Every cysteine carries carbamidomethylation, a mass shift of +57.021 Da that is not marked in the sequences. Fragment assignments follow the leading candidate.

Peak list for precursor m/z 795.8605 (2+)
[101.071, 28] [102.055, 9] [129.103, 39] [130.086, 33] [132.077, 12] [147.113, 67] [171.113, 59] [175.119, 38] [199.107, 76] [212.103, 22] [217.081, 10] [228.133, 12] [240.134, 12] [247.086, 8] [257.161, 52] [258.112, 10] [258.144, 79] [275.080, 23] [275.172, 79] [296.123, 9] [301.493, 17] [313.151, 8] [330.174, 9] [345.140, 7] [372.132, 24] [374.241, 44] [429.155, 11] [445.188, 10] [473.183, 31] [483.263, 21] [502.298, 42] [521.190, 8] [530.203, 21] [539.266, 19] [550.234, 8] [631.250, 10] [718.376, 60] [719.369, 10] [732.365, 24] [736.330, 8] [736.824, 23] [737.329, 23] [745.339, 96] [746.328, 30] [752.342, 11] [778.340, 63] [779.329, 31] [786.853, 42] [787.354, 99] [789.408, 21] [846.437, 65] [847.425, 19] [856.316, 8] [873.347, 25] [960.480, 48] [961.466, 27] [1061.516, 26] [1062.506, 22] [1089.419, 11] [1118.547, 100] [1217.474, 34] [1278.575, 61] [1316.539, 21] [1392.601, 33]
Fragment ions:
y1 +K 147.11
y2 +Q 275.17
y3 +V 374.24
y4 +Q 502.30
y6 +SE 718.38
y7 +A 789.41
y8 +G 846.44
y9 +N 960.48
y10 +T 1061.52
y11 +G 1118.55
y12 +C 1278.58
y13 +N 1392.60
y14^2+ +P 745.34
b2 +TP 199.11
b3 +N 313.15
b4 +C 473.18
b5 +G 530.20
b6 +T 631.25
b9 +NGA 873.35
b11 +SE 1089.42
b12 +Q 1217.47
b13 +V 1316.54
y1-H2O 129.10
y1-NH3 130.09
y2-H2O 257.16
y2-NH3 258.14
y14-H2O^2+ 736.33
y14-NH3^2+ 736.82
b3-NH3 296.12
b9-NH3 856.32
a2 171.11
a4 445.19
p-H2O^2+ 786.85
p-NH3^2+ 787.35
int. PN 212.10
int. SE 217.08
int. QV 228.13
int. NC-CO 247.09
int. NC 275.08
int. SEQ 345.14
int. PNC 372.13
int. PNCG 429.16
Q immonium 101.07
E immonium 102.06
y14-NH3^2+ isotope 737.33
Peptide call: TPNCGTNGASEQVQK
ID confidence: 99%
Elemental formula: C62H103N21O26S | Theoretical neutral mass: 1589.7104 Da | Neutral mass: 1589.706 Da | Residues the ladder does not order: S10-E11

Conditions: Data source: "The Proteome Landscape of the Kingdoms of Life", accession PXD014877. Sample details: organism: Gallus gallus; fraction: high-pH fraction 7. Digestion protease: trypsin. Note that the data were acquired on Q Exactive with HCD fragmentation.